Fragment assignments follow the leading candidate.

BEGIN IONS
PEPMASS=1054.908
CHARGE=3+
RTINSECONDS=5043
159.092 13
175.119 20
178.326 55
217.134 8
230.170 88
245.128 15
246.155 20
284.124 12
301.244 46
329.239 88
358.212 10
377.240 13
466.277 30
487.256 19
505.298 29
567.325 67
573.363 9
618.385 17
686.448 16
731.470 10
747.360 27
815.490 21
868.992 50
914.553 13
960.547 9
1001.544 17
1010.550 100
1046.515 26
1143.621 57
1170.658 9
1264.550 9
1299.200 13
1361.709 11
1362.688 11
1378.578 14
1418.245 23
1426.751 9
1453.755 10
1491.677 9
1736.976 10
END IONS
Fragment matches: 175.119 [y1 +R], 466.277 [y4 +PPP], 567.325 [y5 +T], 1736.976 [y14], 868.992 [y14^2], 1010.550 [y17^2 +PGE], 329.239 [b1 +[+229.1629]-V], 573.363 [b3 +PF], 686.448 [b4 +L], 815.490 [b5 +E], 914.553 [b6 +V], 1143.621 [b8 +ND], 1426.751 [b11 +PGE], 1001.544 [y17-H2O^2], 301.244 [a1], 217.134 [int PF-CO], 245.128 [int PF], 284.124 [int PGE], 358.212 [int PFL], 487.256 [int PFLE], 230.170 [intact tag]
Best candidate: [+229.1629]-VPFLEVNDPGEPSGLETLK[+229.1629]DTPPPR
Certainty: 90%
Mods: a TMT 6/10/11-plex tag on the N-terminus and a TMT 6/10/11-plex tag on K19
Calculated monoisotopic mass: 3161.7014 Da
Matched intensity: 68%
Order not shown by the fragments: P2-F3, N7-D8, P9-E11, P12-D20

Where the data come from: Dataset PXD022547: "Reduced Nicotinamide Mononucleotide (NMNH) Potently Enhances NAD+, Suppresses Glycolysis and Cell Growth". Taxonomy: Homo sapiens. The sample: material: cultured cells. The protein sample was treated with trypsin for digestion. Recorded with HCD fragmentation (instrument: Orbitrap Fusion Lumos).